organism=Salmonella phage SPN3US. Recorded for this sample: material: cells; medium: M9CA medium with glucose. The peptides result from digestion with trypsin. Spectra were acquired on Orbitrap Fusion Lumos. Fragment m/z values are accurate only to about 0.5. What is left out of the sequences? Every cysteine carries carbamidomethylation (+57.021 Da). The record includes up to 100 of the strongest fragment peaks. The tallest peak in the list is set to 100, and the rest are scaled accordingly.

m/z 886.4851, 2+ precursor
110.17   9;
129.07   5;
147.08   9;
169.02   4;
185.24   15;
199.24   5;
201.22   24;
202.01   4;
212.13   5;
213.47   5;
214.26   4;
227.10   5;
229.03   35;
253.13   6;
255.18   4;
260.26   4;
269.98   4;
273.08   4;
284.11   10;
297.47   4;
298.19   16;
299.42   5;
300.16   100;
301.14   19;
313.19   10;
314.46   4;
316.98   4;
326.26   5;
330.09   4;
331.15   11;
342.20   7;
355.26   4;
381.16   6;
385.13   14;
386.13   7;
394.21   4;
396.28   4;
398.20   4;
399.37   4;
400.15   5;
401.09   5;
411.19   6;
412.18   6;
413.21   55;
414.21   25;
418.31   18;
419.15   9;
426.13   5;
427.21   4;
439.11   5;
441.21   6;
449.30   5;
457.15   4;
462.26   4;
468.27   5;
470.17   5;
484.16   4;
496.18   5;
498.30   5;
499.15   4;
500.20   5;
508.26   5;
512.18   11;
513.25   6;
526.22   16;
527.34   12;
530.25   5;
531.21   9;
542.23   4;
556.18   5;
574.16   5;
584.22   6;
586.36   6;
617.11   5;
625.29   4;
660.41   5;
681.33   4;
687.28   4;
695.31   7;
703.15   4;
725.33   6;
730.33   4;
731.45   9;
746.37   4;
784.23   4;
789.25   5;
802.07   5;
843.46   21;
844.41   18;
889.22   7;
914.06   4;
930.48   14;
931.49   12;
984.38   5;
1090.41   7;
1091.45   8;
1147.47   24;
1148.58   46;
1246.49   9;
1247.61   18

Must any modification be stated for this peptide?
None.

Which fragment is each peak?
{"y1": 147.08, "y2": 260.26, "y3": 331.15, "y4": 418.31, "y5": 531.21, "y7": 746.37, "y8": 843.46, "y9": 930.48, "y10": 1090.41, "y11": 1147.47, "y12": 1246.49, "b2": 229.03, "b3": 300.16, "b4": 413.21, "b5": 526.22, "b6": 625.29, "y1-18": 129.07, "y3-18": 313.19, "y4-18": 400.15, "b5-18": 508.26, "a4": 385.13, "a5": 498.30}

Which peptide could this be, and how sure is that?
1. DIALLVGCSPSQISAIK	confident

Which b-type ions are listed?
b2, b3, b4, b5 and b6.

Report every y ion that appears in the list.
y1, y2, y3, y4, y5, y7, y8, y9, y10, y11 and y12.

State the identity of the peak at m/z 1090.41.
Peak at m/z 1090.41, assigned y10: the last 10 residues (CSPSQISAIK), charge 1+.

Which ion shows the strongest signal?
The peak at m/z 300.16 is assigned to b3, which represents the first 3 residues (DIA), charge 1+.